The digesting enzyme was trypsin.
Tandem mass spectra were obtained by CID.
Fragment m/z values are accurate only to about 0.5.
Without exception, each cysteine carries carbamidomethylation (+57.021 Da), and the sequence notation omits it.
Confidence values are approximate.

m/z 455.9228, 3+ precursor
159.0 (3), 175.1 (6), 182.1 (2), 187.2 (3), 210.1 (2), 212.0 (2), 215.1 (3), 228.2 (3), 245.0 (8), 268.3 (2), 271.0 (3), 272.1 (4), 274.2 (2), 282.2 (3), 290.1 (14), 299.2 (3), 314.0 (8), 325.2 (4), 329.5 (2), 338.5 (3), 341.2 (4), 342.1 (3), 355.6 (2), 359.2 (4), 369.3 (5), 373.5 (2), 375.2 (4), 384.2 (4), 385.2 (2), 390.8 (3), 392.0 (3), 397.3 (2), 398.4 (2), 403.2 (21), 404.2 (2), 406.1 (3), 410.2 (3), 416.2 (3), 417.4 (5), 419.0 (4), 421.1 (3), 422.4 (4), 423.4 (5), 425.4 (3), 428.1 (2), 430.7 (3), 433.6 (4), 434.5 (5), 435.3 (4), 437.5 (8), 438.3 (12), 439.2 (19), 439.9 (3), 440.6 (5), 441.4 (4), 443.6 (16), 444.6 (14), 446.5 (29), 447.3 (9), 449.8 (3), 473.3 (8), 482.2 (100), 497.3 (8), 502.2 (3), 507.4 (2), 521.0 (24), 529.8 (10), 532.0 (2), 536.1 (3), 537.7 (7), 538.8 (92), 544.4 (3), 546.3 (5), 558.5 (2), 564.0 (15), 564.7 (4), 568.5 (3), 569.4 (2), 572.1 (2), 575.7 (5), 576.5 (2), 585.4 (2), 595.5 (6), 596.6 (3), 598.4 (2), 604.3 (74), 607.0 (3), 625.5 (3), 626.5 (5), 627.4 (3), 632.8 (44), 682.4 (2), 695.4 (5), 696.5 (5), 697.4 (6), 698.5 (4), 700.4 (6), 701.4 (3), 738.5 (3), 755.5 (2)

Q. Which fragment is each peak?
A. {"482.2": "y8^2", "538.8": "y9^2 +L", "604.3": "y10^2 +M", "632.8": "y11^2 +G", "159.0": "b2 +TG", "290.1": "b3 +M", "529.8": "y9-H2O^2", "403.2": "b4 or y6^2"}

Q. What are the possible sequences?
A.
- TGMLGTEEIIK(+8.01)R(+10.01): 99%